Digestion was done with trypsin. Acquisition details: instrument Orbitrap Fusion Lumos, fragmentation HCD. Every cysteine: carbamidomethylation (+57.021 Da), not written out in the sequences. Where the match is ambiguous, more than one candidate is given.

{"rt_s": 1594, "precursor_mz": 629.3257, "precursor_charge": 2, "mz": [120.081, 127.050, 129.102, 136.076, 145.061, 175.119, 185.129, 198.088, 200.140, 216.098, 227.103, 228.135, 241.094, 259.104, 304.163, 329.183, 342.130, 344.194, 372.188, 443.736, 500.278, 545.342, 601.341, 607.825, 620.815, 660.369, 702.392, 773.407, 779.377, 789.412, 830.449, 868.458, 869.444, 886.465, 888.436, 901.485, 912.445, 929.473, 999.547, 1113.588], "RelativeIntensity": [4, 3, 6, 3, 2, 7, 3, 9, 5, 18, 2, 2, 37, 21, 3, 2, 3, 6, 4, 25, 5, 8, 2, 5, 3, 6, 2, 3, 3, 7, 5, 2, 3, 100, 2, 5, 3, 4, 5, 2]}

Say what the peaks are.
b1	145.061
y1	175.119
internal-NL-CO	200.140
internal-PE	227.103
internal-NL	228.135
b2-H2O	241.094
b2	259.104
y2	304.163
internal-PED	342.130
a3	344.194
b3	372.188
y7^2	443.736
y8^2	500.278
y4	545.342
precursor-NH3^2	620.815
y5	660.369
y6	789.412
y7-H2O	868.458
y7-NH3	869.444
y7	886.465
y8	999.547
y9	1113.588

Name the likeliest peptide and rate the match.
[Carbamyl]-TNLPEDLKER
Certainty: probable

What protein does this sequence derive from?
Chloroplast stem-loop binding protein of 41 kDa a, chloroplastic (CSP41A, Q9LYA9), residues 365 to 374; it is shared, with other genes numbering 4.

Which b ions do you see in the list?
b1, b2 and b3.